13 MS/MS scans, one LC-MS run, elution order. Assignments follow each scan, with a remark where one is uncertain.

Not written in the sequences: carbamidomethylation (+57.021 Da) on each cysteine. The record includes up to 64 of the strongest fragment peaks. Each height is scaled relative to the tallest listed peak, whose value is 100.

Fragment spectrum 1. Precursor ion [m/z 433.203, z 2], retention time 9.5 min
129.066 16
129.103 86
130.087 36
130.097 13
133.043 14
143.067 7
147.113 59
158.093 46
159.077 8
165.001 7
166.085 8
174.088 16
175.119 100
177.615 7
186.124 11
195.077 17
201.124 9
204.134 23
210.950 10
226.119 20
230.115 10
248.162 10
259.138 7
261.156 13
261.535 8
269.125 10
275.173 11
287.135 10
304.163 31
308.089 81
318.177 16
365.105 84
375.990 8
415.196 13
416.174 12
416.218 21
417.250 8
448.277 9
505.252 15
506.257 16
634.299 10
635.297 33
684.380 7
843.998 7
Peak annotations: nothing assigned
Candidates: none found

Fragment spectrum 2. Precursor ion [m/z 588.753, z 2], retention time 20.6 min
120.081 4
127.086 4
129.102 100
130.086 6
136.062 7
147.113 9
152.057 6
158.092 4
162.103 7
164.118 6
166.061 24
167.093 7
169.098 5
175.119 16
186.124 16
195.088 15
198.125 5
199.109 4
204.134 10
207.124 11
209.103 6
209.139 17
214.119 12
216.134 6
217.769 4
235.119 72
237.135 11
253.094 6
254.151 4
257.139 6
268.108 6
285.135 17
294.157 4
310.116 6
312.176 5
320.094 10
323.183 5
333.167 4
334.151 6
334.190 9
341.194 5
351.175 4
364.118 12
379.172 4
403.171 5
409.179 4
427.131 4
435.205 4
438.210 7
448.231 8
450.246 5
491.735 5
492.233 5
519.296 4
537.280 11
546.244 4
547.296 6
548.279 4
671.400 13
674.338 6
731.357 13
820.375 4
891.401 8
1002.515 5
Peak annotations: nothing assigned
Candidates: unassigned

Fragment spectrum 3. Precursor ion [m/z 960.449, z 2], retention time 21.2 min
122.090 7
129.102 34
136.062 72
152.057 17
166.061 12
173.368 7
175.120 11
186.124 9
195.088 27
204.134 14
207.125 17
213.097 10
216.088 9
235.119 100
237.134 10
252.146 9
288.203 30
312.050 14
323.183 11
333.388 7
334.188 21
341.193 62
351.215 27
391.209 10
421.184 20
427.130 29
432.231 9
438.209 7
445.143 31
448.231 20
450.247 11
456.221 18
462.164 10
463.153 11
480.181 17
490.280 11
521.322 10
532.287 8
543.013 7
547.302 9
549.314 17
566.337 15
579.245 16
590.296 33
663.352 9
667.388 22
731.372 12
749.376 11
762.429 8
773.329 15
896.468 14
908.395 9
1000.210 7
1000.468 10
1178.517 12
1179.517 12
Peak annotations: nothing assigned
Candidates: not identified

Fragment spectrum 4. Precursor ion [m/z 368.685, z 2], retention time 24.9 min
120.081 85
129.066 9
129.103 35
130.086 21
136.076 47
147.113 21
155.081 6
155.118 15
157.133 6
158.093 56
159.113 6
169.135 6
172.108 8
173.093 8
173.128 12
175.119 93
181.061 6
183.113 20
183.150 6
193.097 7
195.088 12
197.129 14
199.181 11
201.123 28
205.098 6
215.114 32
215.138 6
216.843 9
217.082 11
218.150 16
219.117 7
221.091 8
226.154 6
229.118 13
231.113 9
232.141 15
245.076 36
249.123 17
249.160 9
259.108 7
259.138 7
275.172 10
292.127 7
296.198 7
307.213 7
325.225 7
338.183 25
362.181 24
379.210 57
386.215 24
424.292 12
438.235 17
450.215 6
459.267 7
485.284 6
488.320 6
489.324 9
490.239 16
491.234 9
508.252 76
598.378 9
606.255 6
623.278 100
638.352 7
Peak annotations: nothing assigned
Candidates: unidentified

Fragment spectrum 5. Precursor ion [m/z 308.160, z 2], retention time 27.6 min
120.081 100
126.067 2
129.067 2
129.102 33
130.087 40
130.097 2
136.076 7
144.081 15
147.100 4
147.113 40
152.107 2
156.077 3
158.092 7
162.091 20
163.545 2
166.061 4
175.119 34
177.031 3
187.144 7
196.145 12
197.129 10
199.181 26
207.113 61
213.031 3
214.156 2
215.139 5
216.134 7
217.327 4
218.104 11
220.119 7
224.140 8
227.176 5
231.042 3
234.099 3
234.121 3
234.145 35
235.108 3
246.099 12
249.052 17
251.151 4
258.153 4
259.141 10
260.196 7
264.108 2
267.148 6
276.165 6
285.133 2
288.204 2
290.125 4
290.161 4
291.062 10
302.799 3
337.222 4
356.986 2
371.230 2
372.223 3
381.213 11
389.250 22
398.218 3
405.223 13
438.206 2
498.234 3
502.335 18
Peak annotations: nothing assigned
Candidates: none found

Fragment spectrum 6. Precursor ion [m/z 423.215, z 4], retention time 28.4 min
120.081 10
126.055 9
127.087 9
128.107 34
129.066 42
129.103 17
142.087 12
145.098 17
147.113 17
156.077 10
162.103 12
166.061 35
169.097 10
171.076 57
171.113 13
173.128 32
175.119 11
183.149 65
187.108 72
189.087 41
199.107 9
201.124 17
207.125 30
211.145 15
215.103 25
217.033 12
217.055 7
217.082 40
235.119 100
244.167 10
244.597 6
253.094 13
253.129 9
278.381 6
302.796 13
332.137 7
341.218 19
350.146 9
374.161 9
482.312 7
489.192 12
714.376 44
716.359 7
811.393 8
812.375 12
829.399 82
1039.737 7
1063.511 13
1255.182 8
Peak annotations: nothing assigned
Candidates: no peptide assigned

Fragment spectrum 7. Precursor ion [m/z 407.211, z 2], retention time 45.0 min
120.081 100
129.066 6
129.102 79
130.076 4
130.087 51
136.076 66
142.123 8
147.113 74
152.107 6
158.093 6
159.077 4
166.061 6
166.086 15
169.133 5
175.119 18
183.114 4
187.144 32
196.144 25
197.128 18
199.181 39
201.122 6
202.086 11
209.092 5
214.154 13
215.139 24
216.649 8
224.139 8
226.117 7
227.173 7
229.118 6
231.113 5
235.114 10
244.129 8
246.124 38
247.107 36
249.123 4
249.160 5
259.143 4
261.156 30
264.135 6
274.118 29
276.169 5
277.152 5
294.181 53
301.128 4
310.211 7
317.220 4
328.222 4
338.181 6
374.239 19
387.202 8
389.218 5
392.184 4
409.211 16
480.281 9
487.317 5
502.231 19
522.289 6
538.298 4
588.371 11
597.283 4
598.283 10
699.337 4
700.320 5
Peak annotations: nothing assigned
Candidates: no peptide assigned

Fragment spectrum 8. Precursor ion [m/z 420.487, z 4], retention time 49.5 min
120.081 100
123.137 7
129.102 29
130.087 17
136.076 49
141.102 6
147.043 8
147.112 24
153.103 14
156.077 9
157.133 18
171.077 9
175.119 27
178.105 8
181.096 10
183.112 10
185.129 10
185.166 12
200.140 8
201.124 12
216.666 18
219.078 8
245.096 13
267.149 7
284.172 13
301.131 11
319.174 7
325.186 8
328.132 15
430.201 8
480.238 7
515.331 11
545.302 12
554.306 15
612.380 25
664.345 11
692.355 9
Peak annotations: nothing assigned
Candidates: no peptide assigned

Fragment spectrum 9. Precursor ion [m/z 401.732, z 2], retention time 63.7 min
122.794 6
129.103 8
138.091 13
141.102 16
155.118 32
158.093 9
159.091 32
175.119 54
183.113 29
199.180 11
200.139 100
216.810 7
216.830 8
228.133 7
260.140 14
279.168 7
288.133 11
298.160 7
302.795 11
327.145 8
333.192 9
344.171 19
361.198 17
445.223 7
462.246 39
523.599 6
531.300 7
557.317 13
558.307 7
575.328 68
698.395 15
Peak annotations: nothing assigned
Candidates: no confident match

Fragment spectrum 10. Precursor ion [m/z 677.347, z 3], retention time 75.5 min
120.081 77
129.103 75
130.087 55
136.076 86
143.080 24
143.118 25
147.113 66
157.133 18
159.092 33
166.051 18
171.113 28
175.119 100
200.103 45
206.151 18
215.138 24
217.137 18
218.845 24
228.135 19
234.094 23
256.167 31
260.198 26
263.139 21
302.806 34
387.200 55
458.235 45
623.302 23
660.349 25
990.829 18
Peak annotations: nothing assigned
Candidates: no peptide assigned

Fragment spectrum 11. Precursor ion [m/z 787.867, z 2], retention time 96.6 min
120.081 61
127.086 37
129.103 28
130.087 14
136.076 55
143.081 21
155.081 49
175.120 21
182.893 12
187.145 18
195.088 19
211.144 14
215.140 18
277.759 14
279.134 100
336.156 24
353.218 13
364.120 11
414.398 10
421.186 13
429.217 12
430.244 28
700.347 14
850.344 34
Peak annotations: nothing assigned
Candidates: not identified

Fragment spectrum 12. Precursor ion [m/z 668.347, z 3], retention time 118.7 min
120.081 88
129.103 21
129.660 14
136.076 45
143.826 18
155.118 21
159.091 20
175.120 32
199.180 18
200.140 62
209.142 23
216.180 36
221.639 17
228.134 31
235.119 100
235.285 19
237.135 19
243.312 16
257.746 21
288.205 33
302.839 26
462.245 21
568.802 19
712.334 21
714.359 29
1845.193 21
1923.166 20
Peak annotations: nothing assigned
Candidates: not identified

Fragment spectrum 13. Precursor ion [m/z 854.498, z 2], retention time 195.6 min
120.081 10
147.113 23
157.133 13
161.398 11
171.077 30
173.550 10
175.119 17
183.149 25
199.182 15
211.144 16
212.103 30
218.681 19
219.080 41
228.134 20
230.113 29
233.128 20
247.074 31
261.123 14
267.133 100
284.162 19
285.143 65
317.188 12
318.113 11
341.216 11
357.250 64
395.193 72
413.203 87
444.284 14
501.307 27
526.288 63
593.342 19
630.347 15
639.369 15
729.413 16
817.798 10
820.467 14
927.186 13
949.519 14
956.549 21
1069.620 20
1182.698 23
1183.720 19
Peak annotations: nothing assigned
Candidates: unassigned

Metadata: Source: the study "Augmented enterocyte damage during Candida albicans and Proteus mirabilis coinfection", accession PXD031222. The study's record names Candida albicans and Proteus mirabilis HI4320. The sample: strain: HI4320; medium: KBM cell culture medium; treatment: none (unconditioned medium); time: 5 h. Digested with trypsin. The measurements were made on Q Exactive HF.